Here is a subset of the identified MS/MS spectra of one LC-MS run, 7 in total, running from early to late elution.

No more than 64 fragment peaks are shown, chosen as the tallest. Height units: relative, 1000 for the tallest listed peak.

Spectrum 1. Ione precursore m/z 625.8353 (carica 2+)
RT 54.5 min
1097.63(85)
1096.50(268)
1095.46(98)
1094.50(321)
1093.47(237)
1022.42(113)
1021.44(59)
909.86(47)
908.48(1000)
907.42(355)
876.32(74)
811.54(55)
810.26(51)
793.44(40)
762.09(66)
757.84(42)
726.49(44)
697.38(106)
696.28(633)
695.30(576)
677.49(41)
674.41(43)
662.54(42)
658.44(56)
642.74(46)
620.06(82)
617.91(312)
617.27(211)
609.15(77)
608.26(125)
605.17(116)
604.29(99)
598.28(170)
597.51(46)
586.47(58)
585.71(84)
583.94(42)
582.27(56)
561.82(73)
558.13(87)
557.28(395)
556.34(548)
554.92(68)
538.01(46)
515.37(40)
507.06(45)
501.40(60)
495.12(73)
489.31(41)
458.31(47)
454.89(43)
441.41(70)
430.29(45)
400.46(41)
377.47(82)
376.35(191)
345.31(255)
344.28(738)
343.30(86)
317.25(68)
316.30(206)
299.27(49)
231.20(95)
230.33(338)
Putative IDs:
1. (+229.16)-NPDGC(+45.99)LK(+229.16)	fairly high
Precursor mass error: -0.3 ppm
Interpreted peaks:
1097.63(85) <unknown>
1096.50(268) <unknown>
1095.46(98) <unknown>
1094.50(321) <unknown>
1093.47(237) <unknown>
1022.42(113) <unknown>
1021.44(59) <unknown>
909.86(47) <unknown>
908.48(1000) <unknown>
907.42(355) <y6>
876.32(74) <unknown>
811.54(55) <unknown>
810.26(51) <unknown>
793.44(40) <y5-NH3>
762.09(66) <unknown>
757.84(42) <unknown>
726.49(44) <unknown>
697.38(106) <unknown>
696.28(633) <unknown>
695.30(576) <y4>
677.49(41) <unknown>
674.41(43) <unknown>
662.54(42) <unknown>
658.44(56) <unknown>
642.74(46) <unknown>
620.06(82) <unknown>
617.91(312) <unknown>
617.27(211) <unknown>
609.15(77) <unknown>
608.26(125) <unknown>
605.17(116) <unknown>
604.29(99) <unknown>
598.28(170) <unknown>
597.51(46) <unknown>
586.47(58) <unknown>
585.71(84) <unknown>
583.94(42) <unknown>
582.27(56) <unknown>
561.82(73) <unknown>
558.13(87) <unknown>
557.28(395) <unknown>
556.34(548) <b3>
554.92(68) <unknown>
538.01(46) <unknown>
515.37(40) <unknown>
507.06(45) <unknown>
501.40(60) <unknown>
495.12(73) <unknown>
489.31(41) <y2>
458.31(47) <unknown>
454.89(43) <unknown>
441.41(70) <b2>
430.29(45) <unknown>
400.46(41) <unknown>
377.47(82) <unknown>
376.35(191) <y1>
345.31(255) <unknown>
344.28(738) <b1>
343.30(86) <unknown>
317.25(68) <unknown>
316.30(206) <a1>
299.27(49) <unknown>
231.20(95) <unknown>
230.33(338) <unknown>

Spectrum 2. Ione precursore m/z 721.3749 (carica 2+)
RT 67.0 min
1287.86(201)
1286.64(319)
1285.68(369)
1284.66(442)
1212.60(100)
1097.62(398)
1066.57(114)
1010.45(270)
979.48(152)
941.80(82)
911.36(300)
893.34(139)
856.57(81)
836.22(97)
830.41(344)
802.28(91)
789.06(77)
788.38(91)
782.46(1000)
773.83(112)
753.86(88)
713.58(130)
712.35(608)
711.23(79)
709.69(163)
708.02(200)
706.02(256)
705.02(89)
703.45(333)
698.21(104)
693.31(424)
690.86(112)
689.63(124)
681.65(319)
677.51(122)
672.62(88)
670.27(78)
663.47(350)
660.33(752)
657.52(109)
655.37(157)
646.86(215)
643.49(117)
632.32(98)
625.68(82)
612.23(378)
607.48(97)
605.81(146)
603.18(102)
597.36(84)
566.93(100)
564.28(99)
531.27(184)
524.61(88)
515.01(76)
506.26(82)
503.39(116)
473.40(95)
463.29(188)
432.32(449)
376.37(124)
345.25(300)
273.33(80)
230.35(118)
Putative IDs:
1. (+229.16)-DSVEGIC(+45.99)SK(+229.16)	high
Precursor mass error: -0.4 ppm
Interpreted peaks:
1287.86(201) <unknown>
1286.64(319) <unknown>
1285.68(369) <unknown>
1284.66(442) <unknown>
1212.60(100) <unknown>
1097.62(398) <y8>
1066.57(114) <b8>
1010.45(270) <y7>
979.48(152) <b7>
941.80(82) <unknown>
911.36(300) <y6>
893.34(139) <y6-H2O>
856.57(81) <unknown>
836.22(97) <unknown>
830.41(344) <b6>
802.28(91) <unknown>
789.06(77) <unknown>
788.38(91) <unknown>
782.46(1000) <y5>
773.83(112) <unknown>
753.86(88) <unknown>
713.58(130) <unknown>
712.35(608) <prec-H2O(2+)>
711.23(79) <unknown>
709.69(163) <unknown>
708.02(200) <unknown>
706.02(256) <unknown>
705.02(89) <unknown>
703.45(333) <unknown>
698.21(104) <unknown>
693.31(424) <unknown>
690.86(112) <unknown>
689.63(124) <unknown>
681.65(319) <unknown>
677.51(122) <unknown>
672.62(88) <unknown>
670.27(78) <unknown>
663.47(350) <unknown>
660.33(752) <b4>
657.52(109) <unknown>
655.37(157) <unknown>
646.86(215) <unknown>
643.49(117) <unknown>
632.32(98) <unknown>
625.68(82) <unknown>
612.23(378) <y3>
607.48(97) <unknown>
605.81(146) <unknown>
603.18(102) <unknown>
597.36(84) <unknown>
566.93(100) <unknown>
564.28(99) <unknown>
531.27(184) <b3>
524.61(88) <unknown>
515.01(76) <unknown>
506.26(82) <unknown>
503.39(116) <a3>
473.40(95) <unknown>
463.29(188) <y2>
432.32(449) <b2>
376.37(124) <y1>
345.25(300) <b1>
273.33(80) <unknown>
230.35(118) <unknown>

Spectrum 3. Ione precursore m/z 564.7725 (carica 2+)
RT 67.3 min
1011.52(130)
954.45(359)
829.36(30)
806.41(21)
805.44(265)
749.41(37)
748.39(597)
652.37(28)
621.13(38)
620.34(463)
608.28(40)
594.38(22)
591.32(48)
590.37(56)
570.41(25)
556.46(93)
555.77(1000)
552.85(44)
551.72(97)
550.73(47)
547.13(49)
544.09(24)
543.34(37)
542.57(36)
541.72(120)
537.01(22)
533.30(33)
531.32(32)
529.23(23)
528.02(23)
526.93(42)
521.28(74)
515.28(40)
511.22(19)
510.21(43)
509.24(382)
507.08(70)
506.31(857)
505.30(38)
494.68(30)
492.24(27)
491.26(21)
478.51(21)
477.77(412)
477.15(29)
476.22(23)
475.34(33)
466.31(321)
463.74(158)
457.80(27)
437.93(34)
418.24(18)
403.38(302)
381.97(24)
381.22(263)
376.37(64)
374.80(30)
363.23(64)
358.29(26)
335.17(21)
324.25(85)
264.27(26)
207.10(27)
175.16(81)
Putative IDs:
1. (+229.16)-QYVQGC(+45.99)GV	high
Precursor mass error: -0.2 ppm
Interpreted peaks:
1011.52(130) <b7>
954.45(359) <b6>
829.36(30) <unknown>
806.41(21) <b5 13C>
805.44(265) <b5>
749.41(37) <b4 13C>
748.39(597) <b4>
652.37(28) <unknown>
621.13(38) <unknown>
620.34(463) <b3>
608.28(40) <y6>
594.38(22) <unknown>
591.32(48) <unknown>
590.37(56) <unknown>
570.41(25) <unknown>
556.46(93) <unknown>
555.77(1000) <prec-H2O(2+)>
552.85(44) <unknown>
551.72(97) <unknown>
550.73(47) <unknown>
547.13(49) <unknown>
544.09(24) <unknown>
543.34(37) <unknown>
542.57(36) <unknown>
541.72(120) <unknown>
537.01(22) <unknown>
533.30(33) <unknown>
531.32(32) <unknown>
529.23(23) <unknown>
528.02(23) <unknown>
526.93(42) <unknown>
521.28(74) <b2>
515.28(40) <unknown>
511.22(19) <unknown>
510.21(43) <y5 13C>
509.24(382) <y5>
507.08(70) <unknown>
506.31(857) <unknown>
505.30(38) <unknown>
494.68(30) <unknown>
492.24(27) <y5-NH3>
491.26(21) <unknown>
478.51(21) <unknown>
477.77(412) <unknown>
477.15(29) <unknown>
476.22(23) <unknown>
475.34(33) <unknown>
466.31(321) <unknown>
463.74(158) <unknown>
457.80(27) <unknown>
437.93(34) <unknown>
418.24(18) <unknown>
403.38(302) <unknown>
381.97(24) <unknown>
381.22(263) <y4>
376.37(64) <unknown>
374.80(30) <unknown>
363.23(64) <unknown>
358.29(26) <b1>
335.17(21) <unknown>
324.25(85) <y3>
264.27(26) <unknown>
207.10(27) <unknown>
175.16(81) <y2>

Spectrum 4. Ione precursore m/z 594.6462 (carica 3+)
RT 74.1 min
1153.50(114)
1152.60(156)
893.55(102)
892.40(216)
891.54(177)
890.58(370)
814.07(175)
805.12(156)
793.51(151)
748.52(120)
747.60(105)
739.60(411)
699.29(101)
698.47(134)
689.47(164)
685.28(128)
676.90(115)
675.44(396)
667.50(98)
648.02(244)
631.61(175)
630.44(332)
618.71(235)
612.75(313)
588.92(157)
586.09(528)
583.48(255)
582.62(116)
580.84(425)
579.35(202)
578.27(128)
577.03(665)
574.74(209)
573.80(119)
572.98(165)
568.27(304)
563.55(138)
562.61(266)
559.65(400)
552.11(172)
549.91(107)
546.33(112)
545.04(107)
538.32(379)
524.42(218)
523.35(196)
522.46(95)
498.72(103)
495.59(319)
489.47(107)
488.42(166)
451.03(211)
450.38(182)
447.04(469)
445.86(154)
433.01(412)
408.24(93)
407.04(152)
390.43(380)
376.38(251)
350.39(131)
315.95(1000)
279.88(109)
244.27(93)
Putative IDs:
1. (+229.16)-REDC(+45.99)LPYAATVLR	high
Precursor mass error: +0.0 ppm
Interpreted peaks:
1153.50(114) <unknown>
1152.60(156) <y10 or b7>
893.55(102) <b5 13C>
892.40(216) <b5>
891.54(177) <y8 13C>
890.58(370) <y8>
814.07(175) <unknown>
805.12(156) <unknown>
793.51(151) <y7>
748.52(120) <unknown>
747.60(105) <unknown>
739.60(411) <unknown>
699.29(101) <unknown>
698.47(134) <b10(2+)>
689.47(164) <b10-H2O(2+)>
685.28(128) <unknown>
676.90(115) <unknown>
675.44(396) <unknown>
667.50(98) <unknown>
648.02(244) <b9(2+)>
631.61(175) <unknown>
630.44(332) <y6 or b3>
618.71(235) <unknown>
612.75(313) <b8(2+)>
588.92(157) <prec-H2O(3+)>
586.09(528) <unknown>
583.48(255) <unknown>
582.62(116) <unknown>
580.84(425) <unknown>
579.35(202) <unknown>
578.27(128) <unknown>
577.03(665) <y10(2+) or b7(2+)>
574.74(209) <unknown>
573.80(119) <unknown>
572.98(165) <unknown>
568.27(304) <unknown>
563.55(138) <unknown>
562.61(266) <unknown>
559.65(400) <unknown>
552.11(172) <unknown>
549.91(107) <unknown>
546.33(112) <unknown>
545.04(107) <unknown>
538.32(379) <unknown>
524.42(218) <unknown>
523.35(196) <unknown>
522.46(95) <unknown>
498.72(103) <unknown>
495.59(319) <b6(2+)>
489.47(107) <unknown>
488.42(166) <y4>
451.03(211) <unknown>
450.38(182) <unknown>
447.04(469) <b5(2+)>
445.86(154) <y8(2+)>
433.01(412) <unknown>
408.24(93) <unknown>
407.04(152) <unknown>
390.43(380) <b4(2+)>
376.38(251) <unknown>
350.39(131) <unknown>
315.95(1000) <y6(2+) or b3(2+)>
279.88(109) <unknown>
244.27(93) <unknown>

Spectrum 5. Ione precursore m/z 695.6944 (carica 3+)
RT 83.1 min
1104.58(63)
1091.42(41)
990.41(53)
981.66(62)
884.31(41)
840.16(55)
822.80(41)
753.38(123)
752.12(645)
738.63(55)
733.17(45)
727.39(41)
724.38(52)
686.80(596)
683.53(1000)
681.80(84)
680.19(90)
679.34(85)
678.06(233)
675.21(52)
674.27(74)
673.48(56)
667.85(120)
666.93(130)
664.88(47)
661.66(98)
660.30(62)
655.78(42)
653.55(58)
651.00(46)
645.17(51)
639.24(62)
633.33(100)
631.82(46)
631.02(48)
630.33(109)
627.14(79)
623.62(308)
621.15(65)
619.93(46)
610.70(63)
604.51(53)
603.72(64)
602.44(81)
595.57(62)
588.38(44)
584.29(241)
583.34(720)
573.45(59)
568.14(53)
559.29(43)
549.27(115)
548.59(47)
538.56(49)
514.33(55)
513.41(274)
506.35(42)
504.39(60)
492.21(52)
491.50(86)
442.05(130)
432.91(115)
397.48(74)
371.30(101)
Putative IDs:
1. (+229.16)-VAIPNSAVDC(+45.99)SGLPDPVR	high
Precursor mass error: +0.8 ppm
Interpreted peaks:
1104.58(63) <y10>
1091.42(41) <unknown>
990.41(53) <unknown>
981.66(62) <b8>
884.31(41) <unknown>
840.16(55) <unknown>
822.80(41) <unknown>
753.38(123) <y7>
752.12(645) <b13(2+)>
738.63(55) <unknown>
733.17(45) <unknown>
727.39(41) <unknown>
724.38(52) <b5>
686.80(596) <b12-H2O(2+)>
683.53(1000) <unknown>
681.80(84) <y13(2+)>
680.19(90) <unknown>
679.34(85) <y6-NH3>
678.06(233) <unknown>
675.21(52) <unknown>
674.27(74) <unknown>
673.48(56) <unknown>
667.85(120) <unknown>
666.93(130) <b11(2+)>
664.88(47) <unknown>
661.66(98) <unknown>
660.30(62) <unknown>
655.78(42) <unknown>
653.55(58) <unknown>
651.00(46) <unknown>
645.17(51) <unknown>
639.24(62) <unknown>
633.33(100) <unknown>
631.82(46) <unknown>
631.02(48) <unknown>
630.33(109) <unknown>
627.14(79) <unknown>
623.62(308) <b10(2+)>
621.15(65) <unknown>
619.93(46) <unknown>
610.70(63) <unknown>
604.51(53) <unknown>
603.72(64) <unknown>
602.44(81) <y11(2+)>
595.57(62) <unknown>
588.38(44) <unknown>
584.29(241) <y5 13C>
583.34(720) <y5>
573.45(59) <unknown>
568.14(53) <unknown>
559.29(43) <unknown>
549.27(115) <b9(2+)>
548.59(47) <unknown>
538.56(49) <unknown>
514.33(55) <b3 13C>
513.41(274) <b3>
506.35(42) <unknown>
504.39(60) <unknown>
492.21(52) <unknown>
491.50(86) <b8(2+)>
442.05(130) <b7(2+)>
432.91(115) <unknown>
397.48(74) <unknown>
371.30(101) <y3>

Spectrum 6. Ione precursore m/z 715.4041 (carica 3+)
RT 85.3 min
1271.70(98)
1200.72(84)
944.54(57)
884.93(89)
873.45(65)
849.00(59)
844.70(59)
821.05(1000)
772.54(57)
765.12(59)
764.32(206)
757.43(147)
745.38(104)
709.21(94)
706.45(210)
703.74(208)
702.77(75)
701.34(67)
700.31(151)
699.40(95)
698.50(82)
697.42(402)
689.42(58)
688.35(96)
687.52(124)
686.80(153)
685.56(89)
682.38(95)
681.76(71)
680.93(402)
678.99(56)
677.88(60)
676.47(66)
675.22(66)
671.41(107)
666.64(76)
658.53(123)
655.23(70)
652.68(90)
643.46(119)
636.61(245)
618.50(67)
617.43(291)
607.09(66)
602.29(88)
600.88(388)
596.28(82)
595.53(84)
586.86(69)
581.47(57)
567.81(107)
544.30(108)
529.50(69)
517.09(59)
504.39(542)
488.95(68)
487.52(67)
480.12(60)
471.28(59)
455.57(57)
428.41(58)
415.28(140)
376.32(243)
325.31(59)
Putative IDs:
1. (+229.16)-LAEDVSDQLAQQLQK(+229.16)	high
Precursor mass error: +0.7 ppm
Interpreted peaks:
1271.70(98) <b10>
1200.72(84) <b9>
944.54(57) <y6>
884.93(89) <b14(2+)>
873.45(65) <y5>
849.00(59) <unknown>
844.70(59) <unknown>
821.05(1000) <b13(2+)>
772.54(57) <unknown>
765.12(59) <unknown>
764.32(206) <b12(2+)>
757.43(147) <b5>
745.38(104) <y4>
709.21(94) <unknown>
706.45(210) <unknown>
703.74(208) <unknown>
702.77(75) <unknown>
701.34(67) <unknown>
700.31(151) <b11(2+)>
699.40(95) <unknown>
698.50(82) <unknown>
697.42(402) <unknown>
689.42(58) <unknown>
688.35(96) <unknown>
687.52(124) <unknown>
686.80(153) <unknown>
685.56(89) <y10-H2O(2+)>
682.38(95) <unknown>
681.76(71) <unknown>
680.93(402) <unknown>
678.99(56) <unknown>
677.88(60) <unknown>
676.47(66) <unknown>
675.22(66) <unknown>
671.41(107) <unknown>
666.64(76) <unknown>
658.53(123) <b4>
655.23(70) <unknown>
652.68(90) <unknown>
643.46(119) <unknown>
636.61(245) <b10(2+)>
618.50(67) <y3 13C>
617.43(291) <y3>
607.09(66) <unknown>
602.29(88) <unknown>
600.88(388) <b9(2+)>
596.28(82) <unknown>
595.53(84) <unknown>
586.86(69) <unknown>
581.47(57) <unknown>
567.81(107) <unknown>
544.30(108) <b8(2+)>
529.50(69) <y7(2+)>
517.09(59) <unknown>
504.39(542) <y2>
488.95(68) <unknown>
487.52(67) <unknown>
480.12(60) <unknown>
471.28(59) <b7-H2O(2+)>
455.57(57) <unknown>
428.41(58) <unknown>
415.28(140) <unknown>
376.32(243) <y1>
325.31(59) <unknown>

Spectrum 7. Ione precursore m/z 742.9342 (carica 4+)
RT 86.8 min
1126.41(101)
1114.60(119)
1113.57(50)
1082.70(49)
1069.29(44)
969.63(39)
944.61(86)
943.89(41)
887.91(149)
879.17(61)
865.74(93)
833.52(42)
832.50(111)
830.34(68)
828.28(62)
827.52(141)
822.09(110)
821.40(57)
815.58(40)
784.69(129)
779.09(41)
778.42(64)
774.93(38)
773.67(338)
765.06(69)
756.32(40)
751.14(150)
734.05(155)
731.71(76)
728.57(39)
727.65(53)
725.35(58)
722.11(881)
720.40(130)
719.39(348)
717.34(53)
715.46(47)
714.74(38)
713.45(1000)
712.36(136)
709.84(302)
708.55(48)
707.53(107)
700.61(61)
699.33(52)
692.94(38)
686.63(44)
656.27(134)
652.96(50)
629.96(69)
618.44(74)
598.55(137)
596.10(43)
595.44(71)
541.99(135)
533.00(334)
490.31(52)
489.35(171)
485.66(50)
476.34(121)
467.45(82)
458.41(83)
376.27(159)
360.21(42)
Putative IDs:
1. (+229.16)-DLPPDTTLLDLQNNK(+229.16)ITEIK(+229.16)	high
Precursor mass error: -0.8 ppm
Interpreted peaks:
1126.41(101) <unknown>
1114.60(119) <unknown>
1113.57(50) <unknown>
1082.70(49) <b8>
1069.29(44) <b15(2+)>
969.63(39) <b7>
944.61(86) <unknown>
943.89(41) <unknown>
887.91(149) <y11(2+)>
879.17(61) <unknown>
865.74(93) <unknown>
833.52(42) <unknown>
832.50(111) <y5>
830.34(68) <unknown>
828.28(62) <unknown>
827.52(141) <unknown>
822.09(110) <unknown>
821.40(57) <unknown>
815.58(40) <unknown>
784.69(129) <unknown>
779.09(41) <unknown>
778.42(64) <unknown>
774.93(38) <unknown>
773.67(338) <y9(2+)>
765.06(69) <unknown>
756.32(40) <unknown>
751.14(150) <unknown>
734.05(155) <unknown>
731.71(76) <unknown>
728.57(39) <unknown>
727.65(53) <unknown>
725.35(58) <unknown>
722.11(881) <unknown>
720.40(130) <y4 13C>
719.39(348) <y4>
717.34(53) <unknown>
715.46(47) <unknown>
714.74(38) <unknown>
713.45(1000) <unknown>
712.36(136) <b11(2+)>
709.84(302) <y8(2+)>
708.55(48) <unknown>
707.53(107) <unknown>
700.61(61) <unknown>
699.33(52) <unknown>
692.94(38) <unknown>
686.63(44) <unknown>
656.27(134) <b10(2+)>
652.96(50) <unknown>
629.96(69) <unknown>
618.44(74) <y3>
598.55(137) <b9(2+)>
596.10(43) <unknown>
595.44(71) <unknown>
541.99(135) <b8(2+)>
533.00(334) <unknown>
490.31(52) <y2 13C>
489.35(171) <y2>
485.66(50) <unknown>
476.34(121) <unknown>
467.45(82) <unknown>
458.41(83) <b2>
376.27(159) <y1>
360.21(42) <unknown>

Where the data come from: The material is from Homo sapiens. Digestion was done with trypsin. Instrument: Orbitrap Fusion Lumos; fragmentation: CID. Expect fragment mass errors of up to 0.5 m/z.